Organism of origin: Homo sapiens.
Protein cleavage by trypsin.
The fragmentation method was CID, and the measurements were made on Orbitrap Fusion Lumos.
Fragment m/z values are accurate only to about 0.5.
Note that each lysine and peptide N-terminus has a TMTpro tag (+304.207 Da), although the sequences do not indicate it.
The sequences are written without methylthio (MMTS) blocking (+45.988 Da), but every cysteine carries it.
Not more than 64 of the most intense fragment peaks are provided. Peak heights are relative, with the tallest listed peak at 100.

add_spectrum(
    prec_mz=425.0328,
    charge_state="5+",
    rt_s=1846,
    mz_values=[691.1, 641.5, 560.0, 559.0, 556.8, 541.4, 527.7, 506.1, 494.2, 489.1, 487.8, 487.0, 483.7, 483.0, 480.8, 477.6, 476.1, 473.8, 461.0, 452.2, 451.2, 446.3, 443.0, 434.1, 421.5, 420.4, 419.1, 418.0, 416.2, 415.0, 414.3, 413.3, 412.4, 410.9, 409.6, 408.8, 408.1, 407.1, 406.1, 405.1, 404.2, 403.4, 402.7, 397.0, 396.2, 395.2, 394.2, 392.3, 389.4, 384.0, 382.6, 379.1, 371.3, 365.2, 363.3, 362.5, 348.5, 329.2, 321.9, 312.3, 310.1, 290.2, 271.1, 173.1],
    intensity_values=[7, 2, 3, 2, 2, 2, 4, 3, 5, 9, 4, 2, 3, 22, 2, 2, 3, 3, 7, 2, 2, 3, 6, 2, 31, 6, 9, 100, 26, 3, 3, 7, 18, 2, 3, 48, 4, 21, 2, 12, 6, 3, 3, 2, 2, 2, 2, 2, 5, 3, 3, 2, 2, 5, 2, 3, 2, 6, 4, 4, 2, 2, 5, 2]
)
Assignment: VHTVVDRPQQPM[Oxidation]THR
Assignment confidence: 99%
Mods: oxidation on M12
Calculated mass: 2120.1234 Da
Explained intensity: 11%
Bond coverage: 3 of 14
From protein: BAG family molecular chaperone regulator 3 (BAG3, O95817)
Neutral mass: 2120.128 Da
Fragment ions: 312.3 = y2+, 404.2 = b1+, 421.5 = prec-H2O^5, 489.1 = b10+++